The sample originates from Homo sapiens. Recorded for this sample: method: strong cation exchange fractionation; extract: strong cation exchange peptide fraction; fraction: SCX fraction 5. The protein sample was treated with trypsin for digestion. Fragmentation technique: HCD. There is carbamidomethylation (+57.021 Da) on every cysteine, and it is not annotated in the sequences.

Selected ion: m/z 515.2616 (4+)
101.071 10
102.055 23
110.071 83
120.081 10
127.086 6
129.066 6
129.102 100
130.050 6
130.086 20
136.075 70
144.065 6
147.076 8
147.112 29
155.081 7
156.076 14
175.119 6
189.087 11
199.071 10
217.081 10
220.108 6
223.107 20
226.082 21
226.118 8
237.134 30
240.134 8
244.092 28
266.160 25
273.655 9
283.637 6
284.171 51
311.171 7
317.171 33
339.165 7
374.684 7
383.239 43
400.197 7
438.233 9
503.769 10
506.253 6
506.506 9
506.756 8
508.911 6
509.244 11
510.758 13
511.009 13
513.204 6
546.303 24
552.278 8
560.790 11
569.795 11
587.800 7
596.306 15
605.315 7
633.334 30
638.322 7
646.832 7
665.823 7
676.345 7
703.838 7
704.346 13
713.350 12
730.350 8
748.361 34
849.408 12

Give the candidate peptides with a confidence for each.
  ENLKEKGPQNATDSYVHK (confidence 99%)

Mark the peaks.
mz,ion
101.071,imm(Q)
102.055,a1
110.071,imm(H)
127.086,internal GP-CO
129.102,y1-H2O
130.086,y1-NH3
136.075,imm(Y)
147.112,y1
155.081,internal GP
189.087,internal TD-CO
199.071,internal TD-H2O
217.081,internal TD
226.082,b2-H2O
226.118,internal PQ
237.134,internal VH
244.092,b2
266.160,y2-H2O
273.655,y4(2+)
284.171,y2
317.171,y5(2+)
339.165,b3-H2O
374.684,y6(2+)
383.239,y3
400.197,internal YVH
503.769,b9-H2O(2+)
510.758,precursor-H2O(4+)
511.009,precursor-NH3(4+)
546.303,y4
560.790,b10-H2O(2+)
569.795,b10(2+)
596.306,b5-H2O
605.315,b11(2+)
633.334,y5
646.832,b12-H2O(2+)
704.346,b13-H2O(2+)
713.350,b13(2+)
730.350,y6-H2O
748.361,y6
849.408,y7

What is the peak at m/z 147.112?
Ion y1 is the peak at m/z 147.112: the last residue (K), charge 1+.

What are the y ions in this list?
y1, y2, y3, y4, y5, y6 and y7.

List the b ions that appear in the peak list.
b2, b10, b11 and b13.